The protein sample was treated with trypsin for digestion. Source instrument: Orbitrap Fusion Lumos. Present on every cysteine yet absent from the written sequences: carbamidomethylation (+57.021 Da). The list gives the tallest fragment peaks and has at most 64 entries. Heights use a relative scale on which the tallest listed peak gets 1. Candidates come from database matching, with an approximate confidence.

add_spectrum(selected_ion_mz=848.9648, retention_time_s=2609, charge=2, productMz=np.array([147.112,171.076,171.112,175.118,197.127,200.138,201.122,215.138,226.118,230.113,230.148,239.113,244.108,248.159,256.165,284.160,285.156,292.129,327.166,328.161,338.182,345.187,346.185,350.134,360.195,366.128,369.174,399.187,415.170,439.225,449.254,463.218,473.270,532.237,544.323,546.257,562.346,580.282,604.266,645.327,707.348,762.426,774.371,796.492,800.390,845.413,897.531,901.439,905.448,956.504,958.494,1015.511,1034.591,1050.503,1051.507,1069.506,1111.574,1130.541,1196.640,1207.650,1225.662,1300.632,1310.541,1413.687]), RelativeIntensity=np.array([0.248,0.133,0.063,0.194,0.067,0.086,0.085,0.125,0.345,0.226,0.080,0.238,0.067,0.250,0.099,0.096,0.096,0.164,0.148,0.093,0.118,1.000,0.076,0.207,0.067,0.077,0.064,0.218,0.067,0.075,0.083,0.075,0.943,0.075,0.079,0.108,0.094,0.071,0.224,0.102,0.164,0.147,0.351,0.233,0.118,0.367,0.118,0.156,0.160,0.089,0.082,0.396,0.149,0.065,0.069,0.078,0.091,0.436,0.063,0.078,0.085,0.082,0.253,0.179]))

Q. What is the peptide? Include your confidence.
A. ADYITVHTPLIPQTK [99%]

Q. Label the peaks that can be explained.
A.
473.270	y4
248.159	y2
147.112	y1
796.492	y7
350.134	b3
901.439	b8
1034.591	y9
327.166	int. PQT
897.531	y8
338.182	int. TVH
800.390	b7
546.257	b5-18
645.327	b6-18
1111.574	b10
230.148	y2-18
439.225	int. TVHT
463.218	b4

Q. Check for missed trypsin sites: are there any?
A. No, none.

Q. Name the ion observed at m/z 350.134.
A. The peak at m/z 350.134 is b3: the first 3 residues (ADY), charge 1+.

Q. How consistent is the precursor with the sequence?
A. Error in ppm: -2.7 (calculated m/z 848.9671).